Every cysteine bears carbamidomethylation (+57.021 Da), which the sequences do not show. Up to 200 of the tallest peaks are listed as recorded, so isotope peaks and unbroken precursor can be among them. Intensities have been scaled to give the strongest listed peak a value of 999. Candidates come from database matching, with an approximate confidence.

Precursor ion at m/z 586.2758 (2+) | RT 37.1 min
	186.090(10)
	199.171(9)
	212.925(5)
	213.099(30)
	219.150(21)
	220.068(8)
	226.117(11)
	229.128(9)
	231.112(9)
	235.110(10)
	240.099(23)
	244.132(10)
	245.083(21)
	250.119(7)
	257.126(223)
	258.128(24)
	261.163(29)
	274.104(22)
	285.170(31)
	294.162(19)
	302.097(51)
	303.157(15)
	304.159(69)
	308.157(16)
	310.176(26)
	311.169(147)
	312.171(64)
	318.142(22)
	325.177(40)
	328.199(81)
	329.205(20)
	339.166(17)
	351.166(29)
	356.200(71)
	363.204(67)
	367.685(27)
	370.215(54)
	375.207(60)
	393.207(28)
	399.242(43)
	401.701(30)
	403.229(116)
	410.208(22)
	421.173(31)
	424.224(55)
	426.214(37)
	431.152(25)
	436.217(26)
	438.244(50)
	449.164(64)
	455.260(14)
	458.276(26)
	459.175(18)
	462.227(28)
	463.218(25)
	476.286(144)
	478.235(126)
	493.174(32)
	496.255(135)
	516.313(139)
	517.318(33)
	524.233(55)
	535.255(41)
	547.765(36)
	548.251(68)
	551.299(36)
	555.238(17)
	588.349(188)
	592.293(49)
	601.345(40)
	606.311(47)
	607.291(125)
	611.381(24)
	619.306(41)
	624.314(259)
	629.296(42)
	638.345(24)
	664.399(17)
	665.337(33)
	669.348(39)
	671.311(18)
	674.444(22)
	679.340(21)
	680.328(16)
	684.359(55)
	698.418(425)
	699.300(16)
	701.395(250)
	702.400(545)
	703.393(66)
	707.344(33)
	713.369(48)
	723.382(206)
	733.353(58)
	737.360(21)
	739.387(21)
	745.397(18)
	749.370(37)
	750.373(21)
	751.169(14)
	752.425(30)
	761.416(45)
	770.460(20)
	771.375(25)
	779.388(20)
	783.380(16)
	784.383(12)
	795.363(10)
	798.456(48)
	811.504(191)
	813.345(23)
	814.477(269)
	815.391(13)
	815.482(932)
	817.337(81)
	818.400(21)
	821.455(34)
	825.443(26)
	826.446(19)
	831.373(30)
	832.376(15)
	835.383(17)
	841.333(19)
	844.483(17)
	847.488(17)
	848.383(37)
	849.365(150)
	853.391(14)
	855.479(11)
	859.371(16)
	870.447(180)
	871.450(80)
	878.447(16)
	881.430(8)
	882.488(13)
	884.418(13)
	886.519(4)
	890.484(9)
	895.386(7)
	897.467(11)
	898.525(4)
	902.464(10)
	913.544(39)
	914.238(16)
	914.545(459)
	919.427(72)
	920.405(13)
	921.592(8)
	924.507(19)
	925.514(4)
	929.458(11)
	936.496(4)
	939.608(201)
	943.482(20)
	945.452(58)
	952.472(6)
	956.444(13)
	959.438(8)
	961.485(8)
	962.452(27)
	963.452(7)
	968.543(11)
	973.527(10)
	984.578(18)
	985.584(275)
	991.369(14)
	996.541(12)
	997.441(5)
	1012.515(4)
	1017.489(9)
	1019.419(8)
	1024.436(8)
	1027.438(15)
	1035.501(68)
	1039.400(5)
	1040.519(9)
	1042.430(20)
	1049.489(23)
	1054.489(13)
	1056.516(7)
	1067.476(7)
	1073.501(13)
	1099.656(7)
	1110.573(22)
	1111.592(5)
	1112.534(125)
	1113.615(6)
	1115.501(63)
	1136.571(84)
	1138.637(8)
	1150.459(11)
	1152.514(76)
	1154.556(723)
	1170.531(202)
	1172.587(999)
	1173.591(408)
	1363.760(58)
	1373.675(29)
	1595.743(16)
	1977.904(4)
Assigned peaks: 310.176 (y2 +YK); 496.255 (y3 +W); 624.314 (y4 +Q); 723.382 (y5 +V); 870.447 (y6 +F); 1056.516 (y8 +GE); 302.097 (b3 +DGE); 449.164 (b4 +F); 607.291 (y4-NH3); 431.152 (b4-H2O); 274.104 (a3); 421.173 (a4); 871.450 (y6 isotope)
Call: DGEFVQWYK
Probability: 90%
PTMs: none
Monoisotopic mass: 1170.5346 Da
Mass error: +2.1 ppm
Matched intensity: 10%
Cleavages seen: 6 of 8
Measured neutral mass: 1170.537 Da
Residues whose order the peaks leave open: G2-E3, Y8-K9
Probably co-isolated: ANAVLNALVER, charge 2, m/z 585.33; its peaks: 257.126 (b3); 304.159 (y2); 403.229 (y3); 516.313 (y4); 701.395 (y6); 814.477 (y7); 913.544 (y8); 984.578 (y9)

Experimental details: The sample under study is from Flavobacterium johnsoniae. Enzyme: trypsin. Measurements were performed with timsTOF Pro as the instrument.